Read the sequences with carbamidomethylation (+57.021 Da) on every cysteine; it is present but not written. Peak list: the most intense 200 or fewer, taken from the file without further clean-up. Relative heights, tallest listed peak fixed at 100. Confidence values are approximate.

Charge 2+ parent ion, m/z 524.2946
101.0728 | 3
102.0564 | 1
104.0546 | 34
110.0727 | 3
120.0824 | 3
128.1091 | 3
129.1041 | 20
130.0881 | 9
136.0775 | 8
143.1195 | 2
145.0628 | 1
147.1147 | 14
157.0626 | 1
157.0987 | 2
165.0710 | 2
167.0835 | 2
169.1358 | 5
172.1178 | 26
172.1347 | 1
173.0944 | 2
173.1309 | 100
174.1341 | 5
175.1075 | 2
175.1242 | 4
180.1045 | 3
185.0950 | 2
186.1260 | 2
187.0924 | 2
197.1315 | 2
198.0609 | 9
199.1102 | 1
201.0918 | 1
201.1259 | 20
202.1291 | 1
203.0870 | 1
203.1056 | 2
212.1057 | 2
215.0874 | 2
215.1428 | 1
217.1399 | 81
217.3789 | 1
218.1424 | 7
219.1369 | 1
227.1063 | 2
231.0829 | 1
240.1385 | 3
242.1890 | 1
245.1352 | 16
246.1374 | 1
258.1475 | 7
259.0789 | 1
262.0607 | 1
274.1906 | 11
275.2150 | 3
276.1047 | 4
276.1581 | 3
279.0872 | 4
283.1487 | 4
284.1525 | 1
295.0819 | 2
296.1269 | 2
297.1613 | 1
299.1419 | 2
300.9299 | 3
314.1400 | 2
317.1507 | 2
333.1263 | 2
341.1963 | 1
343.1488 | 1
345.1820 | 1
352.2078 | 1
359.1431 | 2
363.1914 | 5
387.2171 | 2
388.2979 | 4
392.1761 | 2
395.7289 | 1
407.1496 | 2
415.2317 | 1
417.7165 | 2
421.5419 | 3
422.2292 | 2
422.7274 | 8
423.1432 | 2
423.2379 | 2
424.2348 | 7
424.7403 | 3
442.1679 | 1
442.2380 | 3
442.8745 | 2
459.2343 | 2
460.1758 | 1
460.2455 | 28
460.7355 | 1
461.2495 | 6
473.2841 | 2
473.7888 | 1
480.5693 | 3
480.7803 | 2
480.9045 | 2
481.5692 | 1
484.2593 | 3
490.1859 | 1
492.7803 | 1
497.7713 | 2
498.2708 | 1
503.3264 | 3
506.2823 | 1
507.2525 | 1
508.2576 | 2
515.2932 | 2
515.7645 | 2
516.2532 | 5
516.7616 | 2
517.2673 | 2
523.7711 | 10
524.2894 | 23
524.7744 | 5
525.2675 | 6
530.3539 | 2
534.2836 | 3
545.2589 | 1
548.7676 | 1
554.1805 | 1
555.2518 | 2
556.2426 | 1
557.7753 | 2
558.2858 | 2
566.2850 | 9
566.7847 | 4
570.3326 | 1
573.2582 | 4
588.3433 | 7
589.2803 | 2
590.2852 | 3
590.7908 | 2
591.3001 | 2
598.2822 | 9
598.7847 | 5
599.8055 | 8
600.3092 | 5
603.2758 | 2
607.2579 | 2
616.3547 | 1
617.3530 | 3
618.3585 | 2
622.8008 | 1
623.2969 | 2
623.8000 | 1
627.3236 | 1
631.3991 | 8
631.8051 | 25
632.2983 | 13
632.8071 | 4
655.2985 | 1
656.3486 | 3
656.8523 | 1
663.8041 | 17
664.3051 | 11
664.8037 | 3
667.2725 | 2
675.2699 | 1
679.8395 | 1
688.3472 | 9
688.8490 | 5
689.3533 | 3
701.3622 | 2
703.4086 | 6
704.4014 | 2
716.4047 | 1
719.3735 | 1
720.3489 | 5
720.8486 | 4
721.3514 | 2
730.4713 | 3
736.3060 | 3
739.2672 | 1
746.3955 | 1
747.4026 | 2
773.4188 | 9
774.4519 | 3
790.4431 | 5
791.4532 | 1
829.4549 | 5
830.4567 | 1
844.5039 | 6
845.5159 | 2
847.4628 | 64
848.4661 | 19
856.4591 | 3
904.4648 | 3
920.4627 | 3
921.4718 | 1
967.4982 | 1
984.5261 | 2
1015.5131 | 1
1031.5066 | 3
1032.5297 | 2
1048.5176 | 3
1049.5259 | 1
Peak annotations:
y(1)+	147.1147
y(2)+	275.2150
y(3)+	388.2979
y(4)+	503.3264
y(6)+	703.4086
y(6)++	352.2078
y(7)+	790.4431
y(7)++	395.7289
y(8)+	847.4628
y(8)++	424.2348
y(9)++	480.7803
b(2)+	201.1259
b(3)+	258.1475
b(4)+	345.1820
b(6)+	545.2589
y(1)-H2O+	129.1041
y(1)-NH3+	130.0881
y(7)-NH3+	773.4188
y(8)-H2O+	829.4549
y(8)-H2O++	415.2317
b(3)-H2O+	240.1385
b(9)-H2O++	442.2380
a(2)+	173.1309
a(6)+	517.2673
parent-H2O++	515.2932
imm. E	102.0564
a(2)+ isotope	174.1341
b(2)+ isotope	202.1291
y(8)++ isotope	424.7403
y(7)+ isotope	791.4532
y(8)-H2O+ isotope	830.4567
y(8)+ isotope	848.4661
Rank 1: SIGSAEDLKK [very strong, 99%]
Mods: none | Chemical formula: C44H78N12O17 | Calculated mass: 1046.5608 Da | Precursor error: +13.2 ppm | Intensity explained: 32% | Neutral mass: 1046.575 Da
Likely co-fragmented peptide: MLM(ox)MQM(ox)GQKPSEK (3+, m/z 524.25): b(2)+ 245.1352, y(2)+ 276.1581, y(3)+ 363.1914, y(4)+ 460.2455, y(5)+ 588.3433, y(6)+ 716.4047, y(8)+ 920.4627, y(9)+ 1048.5176

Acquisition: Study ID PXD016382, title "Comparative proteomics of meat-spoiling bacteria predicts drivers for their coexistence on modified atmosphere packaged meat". Conditions of this sample: material: bacterial cells; medium: meat simulation medium; time: exponential growth phase. Digestion: trypsin. Peptides were fragmented with HCD and the spectra were recorded on Q Exactive HF-X.